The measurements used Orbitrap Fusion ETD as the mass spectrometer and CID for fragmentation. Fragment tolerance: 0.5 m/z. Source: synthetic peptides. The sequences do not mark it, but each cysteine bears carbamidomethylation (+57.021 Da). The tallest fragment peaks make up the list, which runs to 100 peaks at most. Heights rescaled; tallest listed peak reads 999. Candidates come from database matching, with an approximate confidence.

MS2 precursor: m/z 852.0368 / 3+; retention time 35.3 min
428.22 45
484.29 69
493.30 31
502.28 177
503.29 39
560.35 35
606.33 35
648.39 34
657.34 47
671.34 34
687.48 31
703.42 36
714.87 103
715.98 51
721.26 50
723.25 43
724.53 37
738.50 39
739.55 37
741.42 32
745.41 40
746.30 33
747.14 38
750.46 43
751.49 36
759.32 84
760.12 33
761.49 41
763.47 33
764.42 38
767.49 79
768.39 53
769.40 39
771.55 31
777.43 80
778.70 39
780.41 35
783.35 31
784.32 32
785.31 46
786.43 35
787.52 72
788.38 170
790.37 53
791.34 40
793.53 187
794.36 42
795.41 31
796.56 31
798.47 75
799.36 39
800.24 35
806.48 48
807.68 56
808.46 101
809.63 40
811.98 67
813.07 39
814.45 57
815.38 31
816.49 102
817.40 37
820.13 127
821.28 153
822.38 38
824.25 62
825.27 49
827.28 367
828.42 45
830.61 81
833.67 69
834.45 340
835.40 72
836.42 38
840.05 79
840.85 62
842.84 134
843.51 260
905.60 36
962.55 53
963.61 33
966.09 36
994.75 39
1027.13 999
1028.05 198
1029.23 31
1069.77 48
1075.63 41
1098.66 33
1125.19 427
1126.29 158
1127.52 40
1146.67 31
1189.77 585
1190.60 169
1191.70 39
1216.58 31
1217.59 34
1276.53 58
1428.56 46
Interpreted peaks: y5 at 502.28; b7 at 783.35; b12 at 1428.56; b17^2 at 1027.13; b19^2 +PV at 1125.19; b20^2 +E at 1189.77; b20^3 at 793.53; b21^3 +T at 827.28; y5 isotope at 503.29
Possible identities:
- SSCPVHDCPSWDPERLEPVETG	firm
Molecular formula: C107H160N30O39S2 | Monoisotopic mass: 2553.0900 Da | Precursor error: -0.6 ppm | Explained intensity: 34% | Cleavages seen: 6 of 21 | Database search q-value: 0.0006 | Neutral mass: 2553.089 Da | Cleavage: one end was not made by the enzyme | Order taken from the database: S1-D7, C8-D12, P13-E17, P18-V19